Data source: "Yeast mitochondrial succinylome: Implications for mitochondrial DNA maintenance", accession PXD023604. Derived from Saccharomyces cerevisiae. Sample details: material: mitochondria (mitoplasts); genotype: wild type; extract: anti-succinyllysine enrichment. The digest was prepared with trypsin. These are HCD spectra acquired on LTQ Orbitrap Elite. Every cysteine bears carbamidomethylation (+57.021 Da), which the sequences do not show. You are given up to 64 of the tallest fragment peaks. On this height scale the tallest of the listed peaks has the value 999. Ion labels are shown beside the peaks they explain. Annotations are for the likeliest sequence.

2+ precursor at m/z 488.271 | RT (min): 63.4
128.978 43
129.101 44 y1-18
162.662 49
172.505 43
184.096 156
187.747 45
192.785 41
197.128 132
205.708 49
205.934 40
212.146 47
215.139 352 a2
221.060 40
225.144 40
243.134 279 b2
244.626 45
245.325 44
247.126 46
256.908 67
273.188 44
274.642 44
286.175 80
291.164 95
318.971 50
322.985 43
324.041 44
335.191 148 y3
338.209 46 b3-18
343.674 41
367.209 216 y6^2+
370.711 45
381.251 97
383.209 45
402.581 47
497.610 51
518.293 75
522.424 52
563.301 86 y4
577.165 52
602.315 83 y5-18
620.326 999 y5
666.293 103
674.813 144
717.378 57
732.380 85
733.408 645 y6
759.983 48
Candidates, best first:
1) ELIGK(succ)STK, probability 80%
2) ELIGKSTK(succ), probability 15%
From protein: Small ribosomal subunit protein mS42 (RSM26, P47141); Location: 202-209; Protein's organism: Saccharomyces cerevisiae; Observed mass: 974.527 Da